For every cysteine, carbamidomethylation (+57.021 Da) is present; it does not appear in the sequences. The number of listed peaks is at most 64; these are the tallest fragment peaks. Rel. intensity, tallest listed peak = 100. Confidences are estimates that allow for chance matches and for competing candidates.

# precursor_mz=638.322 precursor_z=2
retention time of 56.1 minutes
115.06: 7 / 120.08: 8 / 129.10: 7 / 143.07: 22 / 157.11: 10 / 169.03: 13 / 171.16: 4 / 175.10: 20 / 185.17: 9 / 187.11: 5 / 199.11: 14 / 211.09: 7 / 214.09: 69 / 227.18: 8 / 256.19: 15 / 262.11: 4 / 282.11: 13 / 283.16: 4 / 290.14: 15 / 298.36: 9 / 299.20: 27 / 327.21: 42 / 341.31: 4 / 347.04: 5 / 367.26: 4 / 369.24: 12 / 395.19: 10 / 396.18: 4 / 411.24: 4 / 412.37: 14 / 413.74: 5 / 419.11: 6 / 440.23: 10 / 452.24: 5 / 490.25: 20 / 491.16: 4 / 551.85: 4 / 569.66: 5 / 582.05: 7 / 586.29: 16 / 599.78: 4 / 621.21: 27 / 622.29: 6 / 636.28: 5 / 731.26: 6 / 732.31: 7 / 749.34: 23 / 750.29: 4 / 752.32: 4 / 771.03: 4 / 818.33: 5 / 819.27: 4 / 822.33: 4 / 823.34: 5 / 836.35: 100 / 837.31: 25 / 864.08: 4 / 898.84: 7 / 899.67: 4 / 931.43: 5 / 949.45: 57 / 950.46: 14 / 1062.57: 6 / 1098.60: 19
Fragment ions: 175.10: y1 +R; 290.14: y2 +D; 419.11: y3 +E; 490.25: y4 +A; 621.21: y5 +M; 749.34: y6 +Q; 836.35: y7 +S; 949.45: y8 +L; 1062.57: y9 +L; 143.07: b2 +AA; 214.09: b3 +A; 327.21: b4 +L; 440.23: b5 +L; 157.11: y1-H2O; 731.26: y6-H2O; 732.31: y6-NH3; 818.33: y7-H2O; 931.43: y8-H2O; 115.06: a2; 299.20: a4; 412.37: a5; 491.16: y4 iso1; 622.29: y5 iso1; 750.29: y6 iso1; 837.31: y7 iso1; 950.46: y8 iso1
Likeliest peptide: AAALLSQMAEDR (prob. 99%)
Modifications: none | Elemental formula: C52H90N16O19S | Explained intensity: 67% | Bond coverage: 10 of 11 | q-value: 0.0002 | Precursor neutral mass: 1274.629 Da | Residues whose order the peaks leave open: none

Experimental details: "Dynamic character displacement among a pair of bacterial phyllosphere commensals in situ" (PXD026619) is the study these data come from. The study's record names Rhizobium sp. Leaf68 and Sphingomonas sp. Leaf257. The sample was digested using trypsin. MS2 spectra: HCD, acquired on Orbitrap Fusion. Expect fragment mass errors of up to 0.5 m/z.